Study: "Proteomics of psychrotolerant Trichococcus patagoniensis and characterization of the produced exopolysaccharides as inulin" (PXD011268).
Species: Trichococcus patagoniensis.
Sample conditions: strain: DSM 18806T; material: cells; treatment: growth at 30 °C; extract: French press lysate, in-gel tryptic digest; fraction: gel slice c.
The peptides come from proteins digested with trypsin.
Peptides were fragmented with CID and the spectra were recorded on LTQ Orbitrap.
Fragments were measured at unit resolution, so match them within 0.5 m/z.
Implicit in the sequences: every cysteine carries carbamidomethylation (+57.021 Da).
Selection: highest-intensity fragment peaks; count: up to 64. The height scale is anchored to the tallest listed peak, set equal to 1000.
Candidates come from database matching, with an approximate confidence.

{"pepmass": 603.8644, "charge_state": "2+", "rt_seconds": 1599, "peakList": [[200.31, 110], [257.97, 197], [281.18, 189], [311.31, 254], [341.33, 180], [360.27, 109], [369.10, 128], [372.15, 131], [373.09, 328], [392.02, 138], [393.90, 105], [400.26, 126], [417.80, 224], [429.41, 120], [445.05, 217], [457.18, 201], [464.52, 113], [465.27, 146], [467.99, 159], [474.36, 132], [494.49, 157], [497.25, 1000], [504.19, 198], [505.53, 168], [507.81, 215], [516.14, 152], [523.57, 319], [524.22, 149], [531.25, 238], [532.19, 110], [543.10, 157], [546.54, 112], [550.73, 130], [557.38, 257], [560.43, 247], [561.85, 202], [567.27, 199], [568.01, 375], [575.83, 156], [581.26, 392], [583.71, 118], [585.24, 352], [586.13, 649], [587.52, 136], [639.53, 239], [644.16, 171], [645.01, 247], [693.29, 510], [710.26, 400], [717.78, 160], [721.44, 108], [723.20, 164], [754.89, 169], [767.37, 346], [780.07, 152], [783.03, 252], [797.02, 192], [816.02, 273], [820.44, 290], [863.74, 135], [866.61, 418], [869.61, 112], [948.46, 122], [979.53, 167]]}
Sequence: NLIVQAAPPGVK
Conf.: very high, 99%
Elemental formula: C55H95N15O15
Theoretical neutral mass: 1205.7132 Da
Error: +0.9 ppm
Intensity explained: 25%
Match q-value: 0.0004
Protein match: PTS system mannose-specific EIIAB component (C8U37_10881, A0A2T5IL11)
Position in protein: 206-217
Taxon: Trichococcus patagoniensis
Order taken from the database: N1-L2, Q5-A7, P9-K12
Fragment matches:
y4	400.26
y5	497.25
y8	767.37
y9	866.61
y10	979.53
b3	341.33
b7	710.26
b7-NH3	693.29
y6 or b5	568.01